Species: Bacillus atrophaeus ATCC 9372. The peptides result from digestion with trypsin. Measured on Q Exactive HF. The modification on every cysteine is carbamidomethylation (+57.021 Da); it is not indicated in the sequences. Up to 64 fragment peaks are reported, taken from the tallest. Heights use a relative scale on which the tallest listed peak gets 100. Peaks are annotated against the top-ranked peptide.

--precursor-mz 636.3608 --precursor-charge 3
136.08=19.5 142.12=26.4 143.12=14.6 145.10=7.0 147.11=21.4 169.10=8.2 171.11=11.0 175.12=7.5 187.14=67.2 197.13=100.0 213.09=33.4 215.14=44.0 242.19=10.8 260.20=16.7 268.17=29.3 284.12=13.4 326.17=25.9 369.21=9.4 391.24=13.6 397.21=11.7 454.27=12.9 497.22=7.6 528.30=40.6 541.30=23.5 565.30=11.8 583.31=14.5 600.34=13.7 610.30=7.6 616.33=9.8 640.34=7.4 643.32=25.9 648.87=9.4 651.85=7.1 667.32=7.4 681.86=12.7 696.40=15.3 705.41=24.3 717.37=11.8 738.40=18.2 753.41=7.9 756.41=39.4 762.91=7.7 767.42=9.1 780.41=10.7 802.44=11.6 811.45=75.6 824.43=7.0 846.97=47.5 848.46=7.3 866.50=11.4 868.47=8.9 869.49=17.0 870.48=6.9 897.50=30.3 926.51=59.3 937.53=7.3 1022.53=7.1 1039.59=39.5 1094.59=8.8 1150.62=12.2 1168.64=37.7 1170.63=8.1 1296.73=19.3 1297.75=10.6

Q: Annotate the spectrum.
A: int LG-CO at 143.12, y1 at 147.11, int AP at 169.10, int LG at 171.11, a2 at 187.14, b2-H2O at 197.13, int PD at 213.09, b2 at 215.14, y2-H2O at 242.19, y2 at 260.20, b3-H2O at 268.17, int APD at 284.12, int PDL at 326.17, y3 at 391.24, int APDL at 397.21, int IDHM at 497.22, y4 at 528.30, y14^3 at 541.30, int PDLKE at 583.31, y5 at 643.32, y11^2 at 648.87, y12^2 at 705.41, y6-H2O at 738.40, y6 at 756.41, y14^2 at 811.45, b15^2 at 824.43, y15^2 at 846.97, b8 at 868.47, y7 at 869.49, y16^2 at 897.50, y8 at 926.51, y9 at 1039.59, y10-H2O at 1150.62, y10 at 1168.64, y11 at 1296.73

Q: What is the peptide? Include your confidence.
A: {"ITAPDLKELGIIDHMIK": "very high"}